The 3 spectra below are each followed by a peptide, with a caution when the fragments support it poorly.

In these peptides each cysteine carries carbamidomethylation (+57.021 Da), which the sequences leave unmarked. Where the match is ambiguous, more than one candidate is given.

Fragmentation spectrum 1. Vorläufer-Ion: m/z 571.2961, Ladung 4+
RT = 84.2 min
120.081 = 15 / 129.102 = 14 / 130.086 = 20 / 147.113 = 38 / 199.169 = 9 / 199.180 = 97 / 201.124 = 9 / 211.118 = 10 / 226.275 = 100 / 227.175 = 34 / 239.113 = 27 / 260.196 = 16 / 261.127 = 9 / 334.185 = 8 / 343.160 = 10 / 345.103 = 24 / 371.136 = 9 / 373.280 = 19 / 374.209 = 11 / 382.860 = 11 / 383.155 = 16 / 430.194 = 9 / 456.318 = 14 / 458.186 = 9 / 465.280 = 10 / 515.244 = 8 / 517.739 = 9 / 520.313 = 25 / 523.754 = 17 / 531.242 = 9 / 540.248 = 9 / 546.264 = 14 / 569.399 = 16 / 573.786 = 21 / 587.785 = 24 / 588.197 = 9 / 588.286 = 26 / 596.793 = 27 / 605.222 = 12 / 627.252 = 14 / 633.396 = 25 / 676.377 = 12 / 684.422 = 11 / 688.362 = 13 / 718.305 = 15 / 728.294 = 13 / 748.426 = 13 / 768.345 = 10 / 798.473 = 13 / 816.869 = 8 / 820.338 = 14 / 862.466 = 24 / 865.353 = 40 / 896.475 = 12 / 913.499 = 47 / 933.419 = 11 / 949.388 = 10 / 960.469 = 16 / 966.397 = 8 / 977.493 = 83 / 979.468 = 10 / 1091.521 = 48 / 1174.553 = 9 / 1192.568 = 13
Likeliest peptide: IITHPNFN[Ammonia-loss]GNTLDNDIM[Oxidation]LIK, long shot, 20% or IITHPNFNGN[Ammonia-loss]TLDNDIM[Oxidation]LIK, long shot, 20%
Annotation under the best match:
F immonium	120.08
y1-H2O	129.10
y1-NH3	130.09
y1	147.11
a2	199.18
TH-CO internal	211.12
b2	227.18
TH internal	239.11
y2	260.20
IM[Oxidation] internal	261.13
LDN internal	343.16
DND internal	345.10
y3	373.28
IM[Oxidation]L internal	374.21
y4-CH4SO	456.32
LDND internal	458.19
b4	465.28
y4	520.31
b10²⁺	546.26
y5-CH4SO	569.40
b11-H2O²⁺	587.79
b11-H2O²⁺+i	588.29
b11²⁺	596.79
PNFN[Ammonia-loss]GN internal	627.25
y5	633.40
b6	676.38
y6-CH4SO	684.42
y6	748.43
y7-CH4SO	798.47
b15-NH3²⁺	816.87
y7	862.47
y8-CH4SO	913.50
b10	1091.52
b11-H2O	1174.55
b11	1192.57

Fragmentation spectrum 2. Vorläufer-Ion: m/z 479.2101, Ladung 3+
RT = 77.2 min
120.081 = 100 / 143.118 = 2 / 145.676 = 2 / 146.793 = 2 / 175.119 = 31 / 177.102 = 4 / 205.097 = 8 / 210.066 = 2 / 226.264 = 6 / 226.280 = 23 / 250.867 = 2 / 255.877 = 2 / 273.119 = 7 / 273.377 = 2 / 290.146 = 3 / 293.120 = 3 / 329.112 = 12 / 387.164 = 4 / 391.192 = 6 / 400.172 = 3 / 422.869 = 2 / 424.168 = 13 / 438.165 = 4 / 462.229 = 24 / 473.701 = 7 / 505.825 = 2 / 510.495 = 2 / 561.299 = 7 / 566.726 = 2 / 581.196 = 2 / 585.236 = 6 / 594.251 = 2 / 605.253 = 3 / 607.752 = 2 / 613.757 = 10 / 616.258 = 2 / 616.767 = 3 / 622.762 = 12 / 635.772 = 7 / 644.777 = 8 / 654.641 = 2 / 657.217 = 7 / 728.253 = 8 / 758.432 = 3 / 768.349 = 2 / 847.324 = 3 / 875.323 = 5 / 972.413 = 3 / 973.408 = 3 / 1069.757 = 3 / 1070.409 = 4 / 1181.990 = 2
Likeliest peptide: FGAVEDAFVATDR with a calcium ion in place of two protons (+37.947 Da) (unlocalised), very likely, 90%
Annotation:
F immonium	120.08
y1	175.12
a2	177.10
b2	205.10
y2-NH3	273.12
y2	290.15
y3	391.19
y4	462.23
y5	561.30
y11-NH3²⁺	607.75
y12-H2O²⁺	635.77
y12²⁺	644.78
b6	657.22
b7	728.25
a8	847.32
b8	875.32

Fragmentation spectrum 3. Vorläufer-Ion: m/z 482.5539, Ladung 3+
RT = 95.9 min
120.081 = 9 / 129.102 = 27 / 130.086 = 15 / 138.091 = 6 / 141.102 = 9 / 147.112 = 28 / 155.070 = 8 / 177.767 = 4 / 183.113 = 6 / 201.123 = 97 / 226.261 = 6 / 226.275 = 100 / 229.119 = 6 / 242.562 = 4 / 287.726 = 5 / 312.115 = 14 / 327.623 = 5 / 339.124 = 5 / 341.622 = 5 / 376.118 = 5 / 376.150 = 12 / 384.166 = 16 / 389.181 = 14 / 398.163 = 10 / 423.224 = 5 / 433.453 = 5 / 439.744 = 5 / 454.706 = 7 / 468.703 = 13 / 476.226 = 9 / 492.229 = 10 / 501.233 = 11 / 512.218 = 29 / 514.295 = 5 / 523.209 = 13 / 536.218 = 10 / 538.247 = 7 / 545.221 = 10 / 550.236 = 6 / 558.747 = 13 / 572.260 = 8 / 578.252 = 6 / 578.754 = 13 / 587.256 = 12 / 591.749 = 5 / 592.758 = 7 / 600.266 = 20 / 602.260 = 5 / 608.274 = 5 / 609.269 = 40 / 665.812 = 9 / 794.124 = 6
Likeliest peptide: DLTDAQILDFEK, carrying a calcium ion in place of two protons (+37.947 Da) at an undetermined site, very likely, 90%
Annotation:
F immonium	120.08
y1-H2O	129.10
y1-NH3	130.09
y1	147.11
a2	201.12
b2	229.12
y3	423.22
y4	538.25
y9-NH3²⁺	550.24
y9²⁺	558.75
y10-H2O²⁺	600.27
y10²⁺	609.27
y11²⁺	665.81

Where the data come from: Species listed for the study: Synechocystis sp. PCC 6803 and Chlamydomonas reinhardtii. Digitonin lysis, anti-VIPP1 (Protein A Dynabeads) or anti-FLAG M2 immunoprecipitation, SDS-PAGE, in-gel reduction, alkylation and trypsin digestion; nano-LC C18 with Orbitrap Exploris 480 FAIMS DDA or Orbitrap Astral DIA. Conditions of this sample: extract: co-immunoprecipitation eluate, in-gel trypsin digest. Proteolytic enzyme: trypsin. Method used for fragmentation: HCD.